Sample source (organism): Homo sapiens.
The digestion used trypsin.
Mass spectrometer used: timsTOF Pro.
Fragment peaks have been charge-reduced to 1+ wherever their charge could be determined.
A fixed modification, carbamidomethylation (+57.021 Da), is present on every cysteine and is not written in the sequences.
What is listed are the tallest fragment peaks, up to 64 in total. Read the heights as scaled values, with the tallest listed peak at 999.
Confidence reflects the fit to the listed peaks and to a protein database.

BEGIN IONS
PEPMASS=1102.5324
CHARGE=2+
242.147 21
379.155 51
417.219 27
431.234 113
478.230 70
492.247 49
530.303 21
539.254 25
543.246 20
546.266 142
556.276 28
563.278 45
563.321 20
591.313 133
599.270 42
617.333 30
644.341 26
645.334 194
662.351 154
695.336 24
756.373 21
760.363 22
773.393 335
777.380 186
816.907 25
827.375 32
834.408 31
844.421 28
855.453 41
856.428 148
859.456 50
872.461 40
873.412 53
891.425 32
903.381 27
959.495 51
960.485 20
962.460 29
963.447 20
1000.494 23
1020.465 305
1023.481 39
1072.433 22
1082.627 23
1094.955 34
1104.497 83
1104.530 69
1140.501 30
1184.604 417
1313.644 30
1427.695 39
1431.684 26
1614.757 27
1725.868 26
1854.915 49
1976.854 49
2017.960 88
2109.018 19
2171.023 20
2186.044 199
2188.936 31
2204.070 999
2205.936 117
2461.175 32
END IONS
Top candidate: VSYQLADGGEPQSVQVDGQAR
Match confidence: 99%
Molecular formula: C92H146N28O35; Monoisotopic mass: 2203.0505 Da; Mass error: -0.1 ppm; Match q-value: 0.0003; Source protein: Tenascin-X (TNXB, P22105); Protein's organism: Homo sapiens
Fragment assignments:
431.234 → y4
478.230 → b4
492.247 → int. SYQL
546.266 → y5
563.321 → a5
591.313 → b5
644.341 → b6-H2O
645.334 → y6
662.351 → b6
756.373 → y7-NH3
760.363 → b7-NH3
773.393 → y7
777.380 → b7
834.408 → b8
872.461 → y8
873.412 → b9-H2O
891.425 → b9
959.495 → y9
1020.465 → b10
1184.604 → y11
1313.644 → y12
1427.695 → y14
1431.684 → b14
1854.915 → y18
2017.960 → y19
2204.070 → precursor